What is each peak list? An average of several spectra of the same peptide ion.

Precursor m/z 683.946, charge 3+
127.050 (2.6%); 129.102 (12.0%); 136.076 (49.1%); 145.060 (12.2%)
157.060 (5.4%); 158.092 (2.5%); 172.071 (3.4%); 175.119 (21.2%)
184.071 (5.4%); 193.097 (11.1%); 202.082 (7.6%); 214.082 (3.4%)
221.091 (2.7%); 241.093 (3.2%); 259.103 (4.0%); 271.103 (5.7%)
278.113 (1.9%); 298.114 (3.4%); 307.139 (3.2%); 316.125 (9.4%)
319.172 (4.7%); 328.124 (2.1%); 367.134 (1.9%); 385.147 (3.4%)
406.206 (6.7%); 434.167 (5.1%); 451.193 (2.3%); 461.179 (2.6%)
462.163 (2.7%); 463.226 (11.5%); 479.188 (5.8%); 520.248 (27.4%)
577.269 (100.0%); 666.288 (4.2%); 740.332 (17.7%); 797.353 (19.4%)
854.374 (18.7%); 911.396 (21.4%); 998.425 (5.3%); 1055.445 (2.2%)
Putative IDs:
1. SGGNYGGGSGSGGGSGGGYGGGSGSR - firm, 99%
Mods: none
Monoisotopic mass: 2048.8169 Da
Intensity explained: 89%
Backbone bonds with an ion: 16 of 25
Source protein: Keratin, type I cytoskeletal 9 (KRT9, P35527)
Protein positions: 554-579
Peak labels: y7 577.269; imm(Y) 136.076; y6 520.248; y11 911.396; y1 175.119; y9 797.353; y10 854.374; y8 740.332; b2 145.060; y5 463.226; internal YG-CO 193.097; b4 316.125; b3 202.082; y4 406.206; b5 479.188; b3-H2O 184.071; y12 998.425; y3 319.172; internal GGGS 259.103; internal GN 172.071; b4-H2O 298.114; b5-NH3 462.163; internal YG 221.091; b5-H2O 461.179; b2-H2O 127.050; y1-NH3 158.092; a5 451.193; y13 1055.445; internal NY 278.113

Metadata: This sample is of Homo sapiens origin. Spectra were acquired by HCD fragmentation.